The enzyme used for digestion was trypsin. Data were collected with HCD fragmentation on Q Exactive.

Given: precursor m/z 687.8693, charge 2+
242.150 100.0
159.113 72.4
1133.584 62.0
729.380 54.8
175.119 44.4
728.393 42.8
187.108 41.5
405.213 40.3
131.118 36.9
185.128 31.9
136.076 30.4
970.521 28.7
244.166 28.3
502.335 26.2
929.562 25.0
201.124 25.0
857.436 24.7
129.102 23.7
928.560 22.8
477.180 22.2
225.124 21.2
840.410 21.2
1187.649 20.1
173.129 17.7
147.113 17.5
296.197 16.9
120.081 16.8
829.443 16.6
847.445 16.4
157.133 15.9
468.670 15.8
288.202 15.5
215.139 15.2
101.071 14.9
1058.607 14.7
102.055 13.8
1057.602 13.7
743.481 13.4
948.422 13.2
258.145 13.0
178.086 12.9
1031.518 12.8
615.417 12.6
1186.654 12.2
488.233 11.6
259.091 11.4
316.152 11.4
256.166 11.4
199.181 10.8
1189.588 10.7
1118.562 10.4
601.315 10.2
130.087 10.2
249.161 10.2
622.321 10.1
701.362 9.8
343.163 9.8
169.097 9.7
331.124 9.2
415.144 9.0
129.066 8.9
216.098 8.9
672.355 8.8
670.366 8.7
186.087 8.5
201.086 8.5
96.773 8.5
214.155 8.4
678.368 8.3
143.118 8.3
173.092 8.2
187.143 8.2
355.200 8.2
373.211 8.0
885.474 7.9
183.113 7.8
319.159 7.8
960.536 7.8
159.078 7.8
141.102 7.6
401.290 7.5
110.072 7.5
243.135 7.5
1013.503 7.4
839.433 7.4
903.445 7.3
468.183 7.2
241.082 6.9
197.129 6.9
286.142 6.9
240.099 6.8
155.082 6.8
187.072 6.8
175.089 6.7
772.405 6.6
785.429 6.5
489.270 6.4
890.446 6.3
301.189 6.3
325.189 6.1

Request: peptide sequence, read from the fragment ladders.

The precursor at m/z 687.8693 with charge 2+ has a neutral mass of 1373.724 Da.

We read the y series from the C-terminus, starting from water plus a proton (19.018):
y1 147.113: +128.095 = K
y2 244.166: +97.053 = P
y3 373.211: +129.045 = E
y4 488.233: +115.022 = D
y5 601.315: +113.082 = L/I
y6 672.355: +71.040 = A
y7 729.380: +57.025 = G
y8 857.436: +128.056 = Q
y9 970.521: +113.085 = L/I
y10 1133.584: +163.063 = Y
What remains between the final y ion and the whole peptide (MH+)? 241.15 = possibly L/I + Q (order not shown)

Series: b; read from: N-terminus; start: a proton (1.007):
b2 242.150: +241.143 = possibly L/I + Q (order not shown)
b3 405.213: +163.063 = Y

Together the steps give (241.143 Da)YLQGALDEPK, with each open stretch written as its mass. L = Leu or Ile.

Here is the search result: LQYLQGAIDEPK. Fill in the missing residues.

LQ weighs 241.143, for the gap of 241.143.
Whole peptide: calculated 1373.719 Da, measured 1373.724.

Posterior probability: 99%
Peak assignments: [(101.071, "Q immonium"), (102.055, "E immonium"), (129.102, "y1-H2O"), (130.087, "y1-NH3"), (136.076, "Y immonium"), (147.113, "y1"), (214.155, "a2"), (225.124, "b2-NH3"), (242.150, "b2"), (244.166, "y2"), (355.200, "y3-H2O"), (373.211, "y3"), (405.213, "b3"), (488.233, "y4"), (601.315, "y5"), (622.321, "y11-H2O^2+"), (672.355, "y6"), (729.380, "y7"), (839.433, "y8-H2O"), (840.410, "y8-NH3"), (857.436, "y8"), (970.521, "y9"), (1133.584, "y10")]